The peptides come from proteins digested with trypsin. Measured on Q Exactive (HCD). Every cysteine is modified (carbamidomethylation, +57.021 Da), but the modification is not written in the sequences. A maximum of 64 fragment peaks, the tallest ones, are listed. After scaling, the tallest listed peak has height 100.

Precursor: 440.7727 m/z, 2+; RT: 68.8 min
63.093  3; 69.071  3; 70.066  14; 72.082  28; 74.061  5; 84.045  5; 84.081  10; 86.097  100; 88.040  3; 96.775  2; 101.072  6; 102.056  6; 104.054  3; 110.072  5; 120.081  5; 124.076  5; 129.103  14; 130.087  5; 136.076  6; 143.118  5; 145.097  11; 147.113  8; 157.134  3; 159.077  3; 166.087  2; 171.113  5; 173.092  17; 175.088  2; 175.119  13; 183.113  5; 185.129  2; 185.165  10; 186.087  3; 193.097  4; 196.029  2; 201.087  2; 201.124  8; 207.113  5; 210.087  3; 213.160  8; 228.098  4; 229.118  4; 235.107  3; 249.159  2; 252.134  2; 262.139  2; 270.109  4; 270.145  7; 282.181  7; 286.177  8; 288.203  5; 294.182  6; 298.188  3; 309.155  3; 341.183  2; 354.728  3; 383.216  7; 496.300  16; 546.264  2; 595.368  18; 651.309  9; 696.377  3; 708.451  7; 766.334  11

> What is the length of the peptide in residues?
The peptide has 8 residues.

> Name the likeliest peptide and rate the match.
TAIVIAHR [probable, 90%]; else TALVIAHR [unlikely, 10%]
The I/L forms fit the peaks equally well.

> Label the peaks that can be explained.
imm(V) 72.082, a1+ 74.061, imm(L/I) 86.097, imm(H) 110.072, a2+ 145.097, int(AI-CO) 157.134, b2+ 173.092, y1+ 175.119, int(AI) 185.129, int(IV-CO) 185.165, int(IV) 213.160, b3+ 286.177, y5++ 298.188, y6++ 354.728, y3+ 383.216, y4+ 496.300, y5+ 595.368, y6+ 708.451

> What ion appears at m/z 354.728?
The peak at m/z 354.728 is assigned to y6++, which represents the last 6 residues (IVIAHR), charge 2+.

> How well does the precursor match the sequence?
Error +2.1 ppm vs. calculated m/z 440.7718.

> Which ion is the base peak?
Peak at m/z 86.097, assigned imm(L/I): the immonium ion of leucine or isoleucine.

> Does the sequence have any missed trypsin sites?
Count: 0.